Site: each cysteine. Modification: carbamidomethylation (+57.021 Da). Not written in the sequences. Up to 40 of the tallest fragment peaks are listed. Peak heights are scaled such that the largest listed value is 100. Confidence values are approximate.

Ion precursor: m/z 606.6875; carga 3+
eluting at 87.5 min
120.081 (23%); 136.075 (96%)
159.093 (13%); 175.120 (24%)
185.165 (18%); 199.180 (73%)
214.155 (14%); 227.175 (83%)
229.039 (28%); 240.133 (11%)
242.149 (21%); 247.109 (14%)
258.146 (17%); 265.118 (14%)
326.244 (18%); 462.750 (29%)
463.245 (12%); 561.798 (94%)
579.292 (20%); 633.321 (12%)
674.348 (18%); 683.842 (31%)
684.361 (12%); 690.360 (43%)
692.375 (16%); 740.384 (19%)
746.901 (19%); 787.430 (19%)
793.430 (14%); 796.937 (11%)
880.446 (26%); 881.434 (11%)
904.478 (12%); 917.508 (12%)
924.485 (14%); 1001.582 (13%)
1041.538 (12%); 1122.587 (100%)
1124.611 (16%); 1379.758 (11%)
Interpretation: LLVISGIPTHLDEGVVR (very strong)
PTMs: none | Mass error: -0.2 ppm | Cleavages seen: 8 of 16 | Species: Homo sapiens
Ion assignments: 175.12: y1, 199.18: a2, 227.18: b2, 240.13: internal-ISG-H2O, 258.15: internal-ISG, 326.24: b3, 462.75: y8^2, 561.80: y10^2, 674.35: y6, 690.36: y13^2, 746.90: y14^2, 787.43: y7, 924.49: y8, 1122.59: y10

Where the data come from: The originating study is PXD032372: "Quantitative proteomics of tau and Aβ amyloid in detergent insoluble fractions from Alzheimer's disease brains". Sampled organism(s): Homo sapiens. Recorded for this sample: material: frontal cortex; clinical group: Alzheimer's disease. enzyme=trypsin. Which instrument and fragmentation? Orbitrap Eclipse and HCD.